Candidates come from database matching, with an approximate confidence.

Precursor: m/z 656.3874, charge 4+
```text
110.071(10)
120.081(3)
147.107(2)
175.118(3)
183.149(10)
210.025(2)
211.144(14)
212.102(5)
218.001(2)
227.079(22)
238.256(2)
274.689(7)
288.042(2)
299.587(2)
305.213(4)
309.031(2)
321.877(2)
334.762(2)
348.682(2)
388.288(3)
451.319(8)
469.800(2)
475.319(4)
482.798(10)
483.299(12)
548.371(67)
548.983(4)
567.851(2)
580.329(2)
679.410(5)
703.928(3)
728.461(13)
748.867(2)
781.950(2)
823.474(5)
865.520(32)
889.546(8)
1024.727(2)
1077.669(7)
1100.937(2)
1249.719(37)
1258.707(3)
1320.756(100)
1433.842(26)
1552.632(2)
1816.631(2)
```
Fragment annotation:
451.319  y1+ +K(+304.21)
548.371  y2+ +P
274.689  y2++
679.410  y3+ +M
889.546  y5+ +PL
475.319  b2+ +(+304.21)-VA
728.461  b5+ +PGV
865.520  b6+ +H
482.798  b7++ +V
1077.669  b8+ +I
567.851  b9++ +G
1249.719  b10+ +D
1320.756  b11+ +A
1433.842  b12+ +I
183.149  PL-CO internal
211.144  PL internal
110.071  imm(H)
305.213  whole tag
483.299  b7++ isotope
Call: (+304.21)-VAPGVHVIGDAIQTAPLMPK(+304.21) [0.99]
Modifications: a TMTpro tag on the N-terminus and a TMTpro tag on K20
Elemental formula: C107[13C]14H202N26[15N]4O31S
Calculated mass: 2621.5224 Da
Error: -0.7 ppm
Matched intensity: 81%
Cleavages seen: 13 of 19
Observed mass: 2621.520 Da

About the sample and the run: Enzymatic digestion was performed using trypsin. MS/MS acquired on Orbitrap Exploris 480. These are deconvoluted peaks, so an ion of higher charge, the precursor included, can appear at its 1+ m/z.